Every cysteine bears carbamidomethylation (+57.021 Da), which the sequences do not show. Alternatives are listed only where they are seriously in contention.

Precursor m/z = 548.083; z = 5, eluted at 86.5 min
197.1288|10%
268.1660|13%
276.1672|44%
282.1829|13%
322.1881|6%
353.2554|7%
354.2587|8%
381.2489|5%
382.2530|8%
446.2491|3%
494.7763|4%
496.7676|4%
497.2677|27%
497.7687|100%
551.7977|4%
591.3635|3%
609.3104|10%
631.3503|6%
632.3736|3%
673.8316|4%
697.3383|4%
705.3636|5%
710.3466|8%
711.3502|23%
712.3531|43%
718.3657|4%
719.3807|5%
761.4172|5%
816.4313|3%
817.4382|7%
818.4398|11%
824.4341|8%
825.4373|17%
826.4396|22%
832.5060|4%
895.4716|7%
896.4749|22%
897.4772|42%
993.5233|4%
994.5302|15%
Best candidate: LAHLGVQIKGEDEEDNNLEVRETK
Reliability: high
Calculated monoisotopic mass: 2735.3726 Da
Matched intensity: 9%
Cleavages seen: 10 of 23
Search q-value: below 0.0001
Taxon: Mus musculus
Precursor neutral mass: 2735.379 Da
Order not shown by the fragments: L1-H3, L4-V6, Q7-I8, K9-D12, N17-L18, V20-K24
Annotated peaks: 322.1881 [b3+]; 494.7763 [y8++]; 551.7977 [y9++]; 591.3635 [b6+]; 609.3104 [y10++]; 631.3503 [b12++]; 632.3736 [y5+]; 673.8316 [y11++]; 761.4172 [y6+]; 832.5060 [b8+]

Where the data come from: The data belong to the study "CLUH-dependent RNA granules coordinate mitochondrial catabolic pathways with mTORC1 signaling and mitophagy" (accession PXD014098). Species: Mus musculus. Experimental condition: material: primary hepatocytes; genotype: liver-specific Cluh knockout. The proteins underwent trypsin digestion. Acquisition: HCD on Q Exactive.